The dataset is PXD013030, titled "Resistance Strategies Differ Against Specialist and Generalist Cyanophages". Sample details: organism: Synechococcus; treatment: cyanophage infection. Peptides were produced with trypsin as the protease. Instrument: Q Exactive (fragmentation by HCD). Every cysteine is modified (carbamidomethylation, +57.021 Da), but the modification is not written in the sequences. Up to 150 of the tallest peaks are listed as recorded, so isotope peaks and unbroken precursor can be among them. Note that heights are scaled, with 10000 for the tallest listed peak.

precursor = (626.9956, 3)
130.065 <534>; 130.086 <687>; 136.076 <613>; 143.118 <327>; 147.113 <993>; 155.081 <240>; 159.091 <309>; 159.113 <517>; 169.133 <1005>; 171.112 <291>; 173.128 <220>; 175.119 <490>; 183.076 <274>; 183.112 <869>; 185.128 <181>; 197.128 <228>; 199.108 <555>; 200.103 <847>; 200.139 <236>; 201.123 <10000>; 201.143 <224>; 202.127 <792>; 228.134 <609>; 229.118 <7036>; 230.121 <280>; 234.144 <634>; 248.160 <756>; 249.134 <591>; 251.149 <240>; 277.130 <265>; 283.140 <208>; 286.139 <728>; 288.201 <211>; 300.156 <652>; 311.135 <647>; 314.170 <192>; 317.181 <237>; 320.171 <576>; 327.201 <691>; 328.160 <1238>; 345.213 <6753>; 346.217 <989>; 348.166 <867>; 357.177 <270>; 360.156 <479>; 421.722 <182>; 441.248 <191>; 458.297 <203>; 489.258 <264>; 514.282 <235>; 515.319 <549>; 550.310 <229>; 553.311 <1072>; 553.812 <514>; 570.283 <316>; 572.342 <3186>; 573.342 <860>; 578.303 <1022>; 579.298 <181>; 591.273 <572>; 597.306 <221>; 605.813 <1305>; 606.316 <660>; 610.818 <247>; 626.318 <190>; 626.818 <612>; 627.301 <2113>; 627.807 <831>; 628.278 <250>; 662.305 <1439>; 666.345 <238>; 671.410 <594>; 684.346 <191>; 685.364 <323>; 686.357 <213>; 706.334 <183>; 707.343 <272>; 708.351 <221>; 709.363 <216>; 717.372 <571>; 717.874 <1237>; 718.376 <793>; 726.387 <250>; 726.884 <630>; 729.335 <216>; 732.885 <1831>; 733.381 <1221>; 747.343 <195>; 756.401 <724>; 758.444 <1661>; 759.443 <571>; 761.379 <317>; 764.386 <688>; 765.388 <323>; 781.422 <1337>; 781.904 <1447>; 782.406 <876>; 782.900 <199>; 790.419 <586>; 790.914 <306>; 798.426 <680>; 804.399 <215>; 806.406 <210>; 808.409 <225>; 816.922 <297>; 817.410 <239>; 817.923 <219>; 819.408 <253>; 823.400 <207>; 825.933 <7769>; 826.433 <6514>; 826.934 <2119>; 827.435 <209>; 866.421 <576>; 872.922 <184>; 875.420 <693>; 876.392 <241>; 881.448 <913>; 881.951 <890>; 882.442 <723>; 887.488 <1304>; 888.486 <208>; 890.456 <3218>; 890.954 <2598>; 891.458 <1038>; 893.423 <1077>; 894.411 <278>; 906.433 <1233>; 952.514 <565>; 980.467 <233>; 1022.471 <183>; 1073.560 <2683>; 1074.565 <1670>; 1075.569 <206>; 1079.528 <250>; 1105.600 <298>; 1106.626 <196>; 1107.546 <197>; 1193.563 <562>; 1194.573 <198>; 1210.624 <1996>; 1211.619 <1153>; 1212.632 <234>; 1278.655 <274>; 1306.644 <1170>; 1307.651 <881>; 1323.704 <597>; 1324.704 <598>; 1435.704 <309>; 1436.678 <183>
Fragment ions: y1 +K = 147.113, y2 +T = 248.160, y3 +P = 345.213, y4 +L = 458.297, y5 +G = 515.319, y6 +G = 572.342, y7 +V = 671.410, y8 +S = 758.444, y9 +E = 887.488, y10 +W = 1073.560, y11 +H = 1210.624, y11++ = 605.813, y12 +L = 1323.704, y13++ +Q = 726.387, y14++ +Q = 790.419, y15++ +A = 825.933, y16++ +E = 890.456, b2 +VE = 229.118, b3 +A = 300.156, b7 = 806.406, y1-NH3 = 130.086, y3-H2O = 327.201, y11-NH3++ = 597.306, y13-H2O++ = 717.372, y13-NH3++ = 717.874, y14-NH3++ = 781.904, y15-H2O++ = 816.922, y15-NH3++ = 817.410, y16-H2O++ = 881.448, a2 = 201.123, int. GL-CO = 143.118, int. GL = 171.112, int. PT = 199.108, int. AQ = 200.103, int. GGL = 228.134, int. LH = 251.149, int. AQQ = 328.160, int. AQQL = 441.248, W immonium = 159.091, a2 M+1 = 202.127, b2 M+1 = 230.121, y3 M+1 = 346.217, y6 M+1 = 573.342, y11++ M+1 = 606.316, y13-NH3++ M+1 = 718.376, y8 M+1 = 759.443, y14-NH3++ M+1 = 782.406, y14-NH3++ M+2 = 782.900, y14++ M+1 = 790.914, y15++ M+1 = 826.433, y15++ M+2 = 826.934, y15++ M+3 = 827.435, y16-H2O++ M+1 = 881.951, y9 M+1 = 888.486, y16++ M+1 = 890.954, y16++ M+2 = 891.458, y10 M+1 = 1074.565, y10 M+2 = 1075.569, y11 M+1 = 1211.619, y11 M+2 = 1212.632, y12 M+1 = 1324.704
Proposed sequence: VEAQQLHWESVGGLPTK, confident, 99%
PTMs: none
Chemical formula: C84H131N23O26
Calculated mass: 1877.9636 Da
Mass error: +0.7 ppm
Explained intensity: 67%
Cleavages seen: 16 of 16
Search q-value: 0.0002
Residues whose order the peaks leave open: none